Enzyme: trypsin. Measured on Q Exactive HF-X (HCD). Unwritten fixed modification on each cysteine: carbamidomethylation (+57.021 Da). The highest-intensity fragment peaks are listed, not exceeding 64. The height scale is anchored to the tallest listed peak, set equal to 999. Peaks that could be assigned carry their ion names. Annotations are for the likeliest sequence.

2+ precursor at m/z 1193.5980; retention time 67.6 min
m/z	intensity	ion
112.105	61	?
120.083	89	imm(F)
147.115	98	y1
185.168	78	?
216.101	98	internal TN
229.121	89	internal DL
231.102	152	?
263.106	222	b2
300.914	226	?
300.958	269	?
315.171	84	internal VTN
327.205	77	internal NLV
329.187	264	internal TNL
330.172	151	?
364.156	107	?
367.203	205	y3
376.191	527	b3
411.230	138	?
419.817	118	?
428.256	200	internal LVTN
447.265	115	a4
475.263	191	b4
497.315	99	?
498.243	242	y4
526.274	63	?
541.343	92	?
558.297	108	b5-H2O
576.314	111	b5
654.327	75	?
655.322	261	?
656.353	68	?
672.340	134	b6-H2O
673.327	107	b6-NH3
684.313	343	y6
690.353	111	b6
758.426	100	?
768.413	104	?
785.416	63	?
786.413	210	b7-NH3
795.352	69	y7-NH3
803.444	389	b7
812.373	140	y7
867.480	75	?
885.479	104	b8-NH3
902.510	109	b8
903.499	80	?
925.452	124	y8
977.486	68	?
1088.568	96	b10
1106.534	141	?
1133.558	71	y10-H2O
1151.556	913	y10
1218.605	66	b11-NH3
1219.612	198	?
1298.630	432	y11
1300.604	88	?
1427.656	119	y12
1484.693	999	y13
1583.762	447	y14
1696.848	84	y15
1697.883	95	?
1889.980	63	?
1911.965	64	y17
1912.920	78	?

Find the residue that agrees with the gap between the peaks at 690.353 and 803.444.
They sit 113.091 apart, and that matches leucine or isoleucine (L/I) (residue mass 113.084).

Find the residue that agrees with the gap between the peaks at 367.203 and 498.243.
The observed gap, 131.040, agrees with the residue mass of methionine (M), 131.040.

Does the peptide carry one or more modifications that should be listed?
None to report.

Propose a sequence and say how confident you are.
FDLVTNLVGEFPELQGEMGYK (very likely, 90%)

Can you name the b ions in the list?
b2, b3, b4, b5, b6, b7, b8 and b10.

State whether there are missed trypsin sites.
No missed cleavages.